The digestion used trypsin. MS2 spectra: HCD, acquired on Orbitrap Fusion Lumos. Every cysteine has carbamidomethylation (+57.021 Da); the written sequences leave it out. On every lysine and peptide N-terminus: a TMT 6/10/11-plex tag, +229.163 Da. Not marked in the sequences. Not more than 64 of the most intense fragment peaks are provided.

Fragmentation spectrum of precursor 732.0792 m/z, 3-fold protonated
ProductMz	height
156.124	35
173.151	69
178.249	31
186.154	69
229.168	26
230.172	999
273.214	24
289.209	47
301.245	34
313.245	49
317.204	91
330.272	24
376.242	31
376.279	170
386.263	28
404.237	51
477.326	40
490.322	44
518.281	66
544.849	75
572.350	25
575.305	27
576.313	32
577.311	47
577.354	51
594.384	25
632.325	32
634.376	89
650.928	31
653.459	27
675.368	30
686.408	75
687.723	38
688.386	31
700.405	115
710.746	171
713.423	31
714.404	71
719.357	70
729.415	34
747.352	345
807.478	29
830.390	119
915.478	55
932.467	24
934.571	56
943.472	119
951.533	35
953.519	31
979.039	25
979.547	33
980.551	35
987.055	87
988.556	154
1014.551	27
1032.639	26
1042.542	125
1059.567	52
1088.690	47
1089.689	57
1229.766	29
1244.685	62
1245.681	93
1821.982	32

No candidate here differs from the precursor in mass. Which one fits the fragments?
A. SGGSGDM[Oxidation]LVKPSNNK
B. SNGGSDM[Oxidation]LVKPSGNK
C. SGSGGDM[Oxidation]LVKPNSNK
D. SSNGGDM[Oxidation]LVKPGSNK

D.

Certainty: near certain, 99%
Identified fragments:
y(1)	376.28
y(2)	490.32
y(3)	577.35
y(4)	634.38
y(6)	1088.69
y(6)++	544.85
y(7)++	594.38
y(8)++	650.93
b(1)	317.20
b(2)	404.24
b(3)	518.28
b(4)	575.31
b(5)	632.33
b(6)	747.35
y(5)-H2O	713.42
y(5)-NH3	714.40
b(7)-CH4SO	830.39
b(8)-CH4SO	943.47
b(9)-CH4SO	1042.54
a(1)	289.21
a(2)	376.24
a(6)	719.36
p-CH4SO+++	710.75
whole tag	230.17
y(6) isotope	1089.69